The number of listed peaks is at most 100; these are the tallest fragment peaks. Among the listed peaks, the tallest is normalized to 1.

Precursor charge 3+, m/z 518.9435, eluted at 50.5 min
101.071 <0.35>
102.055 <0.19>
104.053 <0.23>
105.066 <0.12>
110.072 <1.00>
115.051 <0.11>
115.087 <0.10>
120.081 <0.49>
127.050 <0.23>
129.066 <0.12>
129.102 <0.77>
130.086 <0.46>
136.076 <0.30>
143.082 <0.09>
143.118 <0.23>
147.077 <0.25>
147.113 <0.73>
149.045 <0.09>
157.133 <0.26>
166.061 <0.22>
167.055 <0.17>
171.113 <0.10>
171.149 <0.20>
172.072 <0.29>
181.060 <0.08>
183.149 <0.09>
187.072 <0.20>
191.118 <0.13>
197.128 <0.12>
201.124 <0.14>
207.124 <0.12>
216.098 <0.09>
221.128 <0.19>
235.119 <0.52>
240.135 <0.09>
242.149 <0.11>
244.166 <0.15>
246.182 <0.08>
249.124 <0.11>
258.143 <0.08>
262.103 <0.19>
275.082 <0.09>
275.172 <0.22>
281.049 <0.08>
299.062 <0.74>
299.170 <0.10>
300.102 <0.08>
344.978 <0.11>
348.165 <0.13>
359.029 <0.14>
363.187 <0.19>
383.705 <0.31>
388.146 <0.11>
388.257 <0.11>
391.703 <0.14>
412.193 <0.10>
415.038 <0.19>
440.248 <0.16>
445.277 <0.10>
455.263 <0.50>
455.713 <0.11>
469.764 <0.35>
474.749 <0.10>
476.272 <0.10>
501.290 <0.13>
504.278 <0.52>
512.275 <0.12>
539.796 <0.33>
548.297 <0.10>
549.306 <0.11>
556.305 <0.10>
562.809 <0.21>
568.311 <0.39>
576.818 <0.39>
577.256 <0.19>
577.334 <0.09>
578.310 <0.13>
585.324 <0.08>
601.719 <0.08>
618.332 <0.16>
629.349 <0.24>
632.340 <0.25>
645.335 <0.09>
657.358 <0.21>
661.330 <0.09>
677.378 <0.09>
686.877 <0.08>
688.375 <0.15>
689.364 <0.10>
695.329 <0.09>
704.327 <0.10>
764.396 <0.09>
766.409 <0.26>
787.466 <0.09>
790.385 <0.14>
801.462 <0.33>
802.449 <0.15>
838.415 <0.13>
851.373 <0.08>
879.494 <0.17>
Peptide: AAVGVTGNDITTPPNK
ID confidence: highly likely
Modified residues: none
Chemical formula: C66H111N19O24
Calculated mass: 1553.8049 Da
Matched intensity: 16%
From protein: Microtubule-associated protein 4 (Map4, P27546)
Position in protein: 647-662
Organism: Mus musculus
Measured neutral mass: 1553.809 Da
Order not fixed by the main ion series: V5-G7, N8-I10, P13-N15
Matched peaks: y1 (147.113), y4 (455.263), y6 (657.358), b2 (143.082), b3 (242.149), b4 (299.170), b7 (556.305), y1-H2O (129.102), y1-NH3 (130.086), a2 (115.087)

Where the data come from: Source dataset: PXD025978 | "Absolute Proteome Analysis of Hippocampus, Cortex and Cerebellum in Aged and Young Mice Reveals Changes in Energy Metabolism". The analysed material came from Mus musculus. The sample: strain: C57BL/10J; extract: SDS lysate, MED FASP LysC and trypsin digest. Protease used: trypsin. Setup: Q Exactive HF, HCD.